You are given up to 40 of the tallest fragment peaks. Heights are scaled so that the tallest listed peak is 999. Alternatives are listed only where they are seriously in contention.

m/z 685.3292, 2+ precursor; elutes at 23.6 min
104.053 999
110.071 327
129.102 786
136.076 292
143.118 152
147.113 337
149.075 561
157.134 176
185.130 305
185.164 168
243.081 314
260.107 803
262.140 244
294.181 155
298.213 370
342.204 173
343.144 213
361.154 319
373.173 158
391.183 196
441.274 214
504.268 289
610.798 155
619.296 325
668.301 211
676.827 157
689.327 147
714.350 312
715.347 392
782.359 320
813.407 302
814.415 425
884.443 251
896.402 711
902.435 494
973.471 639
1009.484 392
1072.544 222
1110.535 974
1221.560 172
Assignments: imm(M) (104.053), y1-18 (129.102), imm(Y) (136.076), y1 (147.113), b2-17 (243.081), b2 (260.107), y2 (262.140), b3-18 (343.144), b3 (361.154), y3-18 (373.173), y3 (391.183), y4 (504.268), y10-18^2+ (610.798), y5 (619.296), y6 (782.359), y7 (896.402), y8 (1009.484), y9 (1110.535), y10-17 (1221.560)
Best hit: MQTINYDIEDK [fairly confident]
Mods: none
Formula: C58H92N14O22S
Monoisotopic mass: 1368.6231 Da
Precursor mass error: +15.1 ppm
Intensity explained: 57%
Bonds covered: 9 of 10
From protein: Global nitrogen regulator NrpR (nrpR, Q6LZL7)
Position in protein: 327-337
Species: Methanococcus maripaludis
Residues whose order the peaks leave open: M1-Q2

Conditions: The study's record names Nitratidesulfovibrio vulgaris str. Hildenborough and Methanococcus maripaludis S2. Enzymatic digestion was performed using trypsin. Fragment spectra were generated by HCD and measured on Orbitrap Exploris 480.